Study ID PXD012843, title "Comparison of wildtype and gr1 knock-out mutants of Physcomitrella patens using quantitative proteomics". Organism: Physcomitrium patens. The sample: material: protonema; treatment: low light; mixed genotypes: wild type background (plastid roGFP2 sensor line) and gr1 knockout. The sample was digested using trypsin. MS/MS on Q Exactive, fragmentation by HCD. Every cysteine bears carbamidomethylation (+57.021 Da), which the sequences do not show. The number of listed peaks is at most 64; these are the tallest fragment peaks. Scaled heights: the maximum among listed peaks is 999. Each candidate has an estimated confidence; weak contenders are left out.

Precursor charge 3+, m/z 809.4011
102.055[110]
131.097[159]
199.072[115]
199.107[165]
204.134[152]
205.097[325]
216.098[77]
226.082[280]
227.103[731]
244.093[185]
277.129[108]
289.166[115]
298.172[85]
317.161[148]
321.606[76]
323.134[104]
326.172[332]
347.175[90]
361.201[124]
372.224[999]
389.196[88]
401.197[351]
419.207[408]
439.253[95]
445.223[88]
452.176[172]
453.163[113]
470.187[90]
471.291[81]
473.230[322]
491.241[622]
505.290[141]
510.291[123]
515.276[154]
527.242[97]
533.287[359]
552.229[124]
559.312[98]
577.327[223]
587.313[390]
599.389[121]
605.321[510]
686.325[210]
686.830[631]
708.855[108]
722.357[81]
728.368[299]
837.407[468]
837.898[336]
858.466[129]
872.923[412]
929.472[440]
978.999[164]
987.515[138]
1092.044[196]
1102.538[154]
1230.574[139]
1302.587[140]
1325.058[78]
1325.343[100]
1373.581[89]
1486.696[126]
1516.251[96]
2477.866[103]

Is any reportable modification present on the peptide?
No reportable modification.

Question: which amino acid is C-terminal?
K, that is, lysine.

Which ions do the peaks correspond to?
{"a1": 102.055, "y2": 204.134, "a2": 216.098, "b2-18": 226.082, "b2": 244.093, "b3-18": 323.134, "int. PEV": 326.172, "y4": 372.224, "int. PEVL": 439.253, "b4-18": 452.176, "b4-17": 453.163, "b4": 470.187, "y5": 471.291, "int. PEVLA": 510.291, "b5-17": 552.229, "y6": 599.389, "y14^2": 708.855, "y22^3": 728.368, "y17^2": 837.407, "y9": 858.466, "y18^2": 872.923, "y19^2": 929.472, "y20^2": 978.999, "y10": 987.515, "y22^2": 1092.044, "y11": 1102.538}

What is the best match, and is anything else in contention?
ENPEVLAGAESVQDEGSDKVPAGK (prob. 0.90)